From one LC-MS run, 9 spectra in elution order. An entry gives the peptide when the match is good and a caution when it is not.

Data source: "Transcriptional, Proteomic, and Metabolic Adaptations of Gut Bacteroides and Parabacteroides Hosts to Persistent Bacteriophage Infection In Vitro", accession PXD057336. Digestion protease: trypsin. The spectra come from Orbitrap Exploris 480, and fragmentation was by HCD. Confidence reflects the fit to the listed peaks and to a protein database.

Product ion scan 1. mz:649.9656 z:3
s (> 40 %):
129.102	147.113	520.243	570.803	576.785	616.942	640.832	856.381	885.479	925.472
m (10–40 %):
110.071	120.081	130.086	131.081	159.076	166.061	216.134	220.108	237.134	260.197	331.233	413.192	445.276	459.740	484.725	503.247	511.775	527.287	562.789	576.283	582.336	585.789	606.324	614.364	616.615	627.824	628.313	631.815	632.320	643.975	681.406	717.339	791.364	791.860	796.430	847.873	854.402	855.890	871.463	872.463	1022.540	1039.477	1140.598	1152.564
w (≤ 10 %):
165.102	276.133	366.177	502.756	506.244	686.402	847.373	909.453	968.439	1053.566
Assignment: VHEGEDFTN[Deamidated]ADRGSKER (confidence 30%); else VHEGEDFTNADRGSKER via the M+1 peak (confidence 5%)
Observed mass: 1946.875 Da
Identified fragments (best match): [(110.07, "imm H"), (120.08, "imm F"), (237.13, "b2"), (366.18, "b3"), (459.74, "y8 2+"), (616.94, "y16 3+"), (791.86, "y14 2+"), (847.37, "y15-H2O 2+"), (847.87, "y15-NH3 2+"), (856.38, "y15 2+")]

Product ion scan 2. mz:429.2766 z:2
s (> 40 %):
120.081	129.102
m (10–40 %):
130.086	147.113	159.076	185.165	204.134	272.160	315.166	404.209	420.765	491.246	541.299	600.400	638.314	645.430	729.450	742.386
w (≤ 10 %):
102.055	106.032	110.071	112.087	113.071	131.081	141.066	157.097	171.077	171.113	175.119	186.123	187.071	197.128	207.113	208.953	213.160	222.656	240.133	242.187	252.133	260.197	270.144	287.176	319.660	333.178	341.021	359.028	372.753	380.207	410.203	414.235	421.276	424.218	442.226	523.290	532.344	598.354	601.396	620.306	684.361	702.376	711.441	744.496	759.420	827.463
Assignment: KEVAGLIK (confidence 65%)
Observed mass: 856.539 Da
Identified fragments: [(102.06, "imm E"), (129.10, "y1-H2O"), (130.09, "y1-NH3"), (147.11, "y1"), (240.13, "b2-H2O"), (242.19, "y2-H2O"), (260.20, "y2"), (420.77, "p-NH3 2+"), (598.35, "b6"), (711.44, "b7"), (729.45, "y7")]

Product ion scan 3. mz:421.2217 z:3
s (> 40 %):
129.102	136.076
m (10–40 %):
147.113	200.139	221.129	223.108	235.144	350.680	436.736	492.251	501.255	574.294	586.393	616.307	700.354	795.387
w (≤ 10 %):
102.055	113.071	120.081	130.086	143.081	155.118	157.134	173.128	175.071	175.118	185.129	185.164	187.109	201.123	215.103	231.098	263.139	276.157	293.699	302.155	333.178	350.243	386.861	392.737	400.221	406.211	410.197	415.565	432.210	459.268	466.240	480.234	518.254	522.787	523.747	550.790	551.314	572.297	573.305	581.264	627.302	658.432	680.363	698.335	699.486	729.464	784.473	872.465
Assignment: TFTVIAHNNSR via the M+2 peak (confidence 45%)
Observed mass: 1260.643 Da (M+2 peak)
Identified fragments: [(120.08, "imm F"), (175.12, "y1"), (221.13, "a2"), (406.21, "y7 2+"), (627.30, "y5"), (698.34, "y6")]

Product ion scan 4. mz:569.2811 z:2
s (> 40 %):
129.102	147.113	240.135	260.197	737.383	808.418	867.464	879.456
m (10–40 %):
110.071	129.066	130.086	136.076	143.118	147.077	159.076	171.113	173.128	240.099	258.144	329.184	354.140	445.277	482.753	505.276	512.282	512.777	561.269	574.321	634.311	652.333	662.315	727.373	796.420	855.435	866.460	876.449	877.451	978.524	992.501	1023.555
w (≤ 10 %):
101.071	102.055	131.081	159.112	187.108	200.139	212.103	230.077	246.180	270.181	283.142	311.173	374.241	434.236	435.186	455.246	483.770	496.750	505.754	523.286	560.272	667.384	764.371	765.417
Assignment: EQNIEQTFK via the M+1 peak (confidence 99%)
Mods: none
Share of listed intensity explained: 28%
Observed mass: 1136.548 Da (M+1 peak)
Residues the ladder does not order: E1-Q2, Q6-F8
Identified fragments: [(101.07, "imm Q"), (102.06, "a1"), (129.10, "y1-H2O"), (130.09, "y1-NH3"), (147.11, "y1"), (240.10, "b2-H2O"), (354.14, "b3-H2O"), (505.28, "y4-H2O"), (523.29, "y4"), (560.27, "p-NH3 2+"), (652.33, "y5"), (765.42, "y6"), (879.46, "y7")]

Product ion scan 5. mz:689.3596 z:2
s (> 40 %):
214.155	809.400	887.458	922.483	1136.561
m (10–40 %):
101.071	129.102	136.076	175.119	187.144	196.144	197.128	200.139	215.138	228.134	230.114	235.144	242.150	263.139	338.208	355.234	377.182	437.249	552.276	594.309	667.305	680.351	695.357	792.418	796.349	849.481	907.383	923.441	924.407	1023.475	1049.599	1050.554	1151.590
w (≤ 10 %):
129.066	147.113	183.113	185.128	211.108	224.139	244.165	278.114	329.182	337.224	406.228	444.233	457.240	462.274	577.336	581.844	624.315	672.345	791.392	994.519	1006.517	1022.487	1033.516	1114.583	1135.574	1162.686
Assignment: QILVQEN[Deamidated]DYVR (confidence 90%)
Mods: deamidation on N7
Share of listed intensity explained: 39%
Observed mass: 1376.705 Da
Residues the ladder does not order: Q1-I2, Y9-V10
Identified fragments: [(101.07, "a1"), (136.08, "imm Y"), (175.12, "y1"), (214.16, "a2"), (224.14, "b2-H2O"), (242.15, "b2"), (337.22, "b3-H2O"), (338.21, "b3-NH3"), (355.23, "b3"), (437.25, "y3"), (552.28, "y4"), (667.31, "y5"), (680.35, "p-H2O 2+"), (796.35, "y6"), (809.40, "b7-NH3"), (907.38, "y7-NH3"), (923.44, "b8-H2O"), (924.41, "y7"), (1023.48, "y8"), (1136.56, "y9")]

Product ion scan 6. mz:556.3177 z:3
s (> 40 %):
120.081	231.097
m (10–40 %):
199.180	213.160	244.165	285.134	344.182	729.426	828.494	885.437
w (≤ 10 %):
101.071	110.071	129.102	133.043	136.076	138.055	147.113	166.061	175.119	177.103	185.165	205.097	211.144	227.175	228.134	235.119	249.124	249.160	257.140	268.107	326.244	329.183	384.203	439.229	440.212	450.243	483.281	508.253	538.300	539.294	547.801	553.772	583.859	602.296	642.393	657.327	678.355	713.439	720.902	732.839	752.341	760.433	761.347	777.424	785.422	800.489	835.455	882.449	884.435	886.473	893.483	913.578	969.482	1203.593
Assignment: INGTN[Deamidated]GPVISEIKVPK (confidence 75%)
Observed mass: 1665.931 Da
Identified fragments: [(129.10, "y1-H2O"), (147.11, "y1"), (228.13, "b2"), (244.17, "y2"), (583.86, "y11 2+"), (777.42, "y15 2+"), (800.49, "y7"), (913.58, "y8")]

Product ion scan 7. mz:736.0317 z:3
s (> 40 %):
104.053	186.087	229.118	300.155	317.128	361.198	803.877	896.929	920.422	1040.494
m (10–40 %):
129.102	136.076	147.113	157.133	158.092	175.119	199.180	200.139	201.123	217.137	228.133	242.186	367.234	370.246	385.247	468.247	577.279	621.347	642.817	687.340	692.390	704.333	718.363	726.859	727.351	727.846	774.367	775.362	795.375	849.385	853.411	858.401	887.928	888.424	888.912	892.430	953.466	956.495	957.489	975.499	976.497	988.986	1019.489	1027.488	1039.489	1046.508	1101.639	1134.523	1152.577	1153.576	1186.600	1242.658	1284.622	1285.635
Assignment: LDAISVGATDKDVAGNTTDWR via the M+1 peak (confidence 99%)
Mods: none
Share of listed intensity explained: 48%
Observed mass: 2205.073 Da (M+1 peak)
Residues the ladder does not order: A8-K11, G15-T17, T18-D19
Identified fragments: [(158.09, "y1-NH3"), (175.12, "y1"), (201.12, "a2"), (228.13, "VGA internal"), (229.12, "b2"), (300.16, "b3"), (361.20, "y2"), (577.28, "y4"), (775.36, "y14 2+"), (803.88, "y15 2+"), (849.39, "y7"), (853.41, "y16 2+"), (887.93, "y17-H2O 2+"), (888.42, "y17-H2O 2+ 13C"), (896.93, "y17 2+"), (920.42, "y8"), (953.47, "y18 2+"), (988.99, "y19 2+"), (1019.49, "y9"), (1046.51, "y20 2+"), (1134.52, "y10"), (1186.60, "b12")]

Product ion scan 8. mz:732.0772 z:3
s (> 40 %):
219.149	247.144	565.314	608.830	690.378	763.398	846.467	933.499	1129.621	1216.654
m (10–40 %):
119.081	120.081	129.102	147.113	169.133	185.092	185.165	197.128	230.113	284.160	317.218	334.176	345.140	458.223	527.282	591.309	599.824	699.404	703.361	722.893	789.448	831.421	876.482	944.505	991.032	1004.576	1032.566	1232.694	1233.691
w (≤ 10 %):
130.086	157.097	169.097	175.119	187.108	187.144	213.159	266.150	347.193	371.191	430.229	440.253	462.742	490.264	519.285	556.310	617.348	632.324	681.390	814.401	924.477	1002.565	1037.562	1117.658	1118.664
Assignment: IVPAEVAKQEAILQADAVAEK via the M+1 peak (confidence 90%)
Mods: none
Share of listed intensity explained: 20%
Observed mass: 2193.210 Da (M+1 peak)
Residues the ladder does not order: I1-V2, P3-I12, D16-V18, A19-E20
Identified fragments: [(129.10, "y1-H2O"), (130.09, "y1-NH3"), (147.11, "y1"), (185.17, "a2"), (213.16, "b2"), (347.19, "y3"), (632.32, "y6"), (703.36, "y7"), (814.40, "y8-NH3"), (831.42, "y8"), (933.50, "y18-H2O 2+"), (944.51, "y9"), (991.03, "y19 2+"), (1232.69, "b12-NH3"), (1233.69, "b12-NH3 13C")]

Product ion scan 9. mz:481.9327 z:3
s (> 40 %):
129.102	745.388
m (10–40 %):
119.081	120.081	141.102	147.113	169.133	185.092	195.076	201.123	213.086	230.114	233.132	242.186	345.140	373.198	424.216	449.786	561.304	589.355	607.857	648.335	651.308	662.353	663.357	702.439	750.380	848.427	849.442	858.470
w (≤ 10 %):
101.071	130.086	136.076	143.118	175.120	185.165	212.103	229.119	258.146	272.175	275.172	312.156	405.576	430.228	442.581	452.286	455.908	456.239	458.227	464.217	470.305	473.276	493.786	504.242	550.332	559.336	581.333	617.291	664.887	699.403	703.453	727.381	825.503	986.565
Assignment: TQDIKLPSFD[Dehydrated]GLK (confidence 80%)
Observed mass: 1442.776 Da
Identified fragments: [(101.07, "imm Q"), (120.08, "imm F"), (129.10, "y1-H2O"), (130.09, "y1-NH3"), (147.11, "y1"), (212.10, "b2-H2O"), (213.09, "b2-NH3"), (230.11, "b2"), (242.19, "y2-H2O"), (345.14, "b3"), (373.20, "y7 2+"), (430.23, "a4"), (458.23, "b4"), (493.79, "y9 2+"), (550.33, "y10 2+"), (561.30, "y5"), (648.34, "y6"), (663.36, "y12-NH3 2+"), (699.40, "b6"), (727.38, "y7-H2O"), (745.39, "y7"), (858.47, "y8"), (986.57, "y9")]